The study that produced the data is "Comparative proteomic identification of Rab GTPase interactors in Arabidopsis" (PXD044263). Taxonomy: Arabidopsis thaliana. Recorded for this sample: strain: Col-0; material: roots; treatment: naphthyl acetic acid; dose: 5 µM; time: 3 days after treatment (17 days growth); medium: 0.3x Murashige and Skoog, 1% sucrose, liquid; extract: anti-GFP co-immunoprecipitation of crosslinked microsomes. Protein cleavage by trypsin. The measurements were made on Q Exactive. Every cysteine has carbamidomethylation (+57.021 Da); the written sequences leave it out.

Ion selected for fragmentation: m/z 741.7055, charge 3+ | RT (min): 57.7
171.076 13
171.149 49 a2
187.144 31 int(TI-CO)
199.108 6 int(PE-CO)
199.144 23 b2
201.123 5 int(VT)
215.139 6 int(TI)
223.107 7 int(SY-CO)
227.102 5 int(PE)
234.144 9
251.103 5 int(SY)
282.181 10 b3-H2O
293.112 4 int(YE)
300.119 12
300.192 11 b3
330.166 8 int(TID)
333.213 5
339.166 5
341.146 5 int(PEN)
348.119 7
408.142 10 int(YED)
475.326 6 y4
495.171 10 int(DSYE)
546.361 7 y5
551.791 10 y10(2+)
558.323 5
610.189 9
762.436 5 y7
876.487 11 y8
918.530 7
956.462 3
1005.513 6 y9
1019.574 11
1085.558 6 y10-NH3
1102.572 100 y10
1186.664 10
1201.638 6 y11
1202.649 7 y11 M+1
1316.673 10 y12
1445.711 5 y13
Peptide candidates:
1) VVTIDSYEDVPENSEASLKK (confident)
Formula: C96H155N23O37
Calculated monoisotopic mass: 2222.0954 Da
Observed mass: 2222.095 Da
Residues whose order the peaks leave open: I4-Y7, S14-E15, S17-K20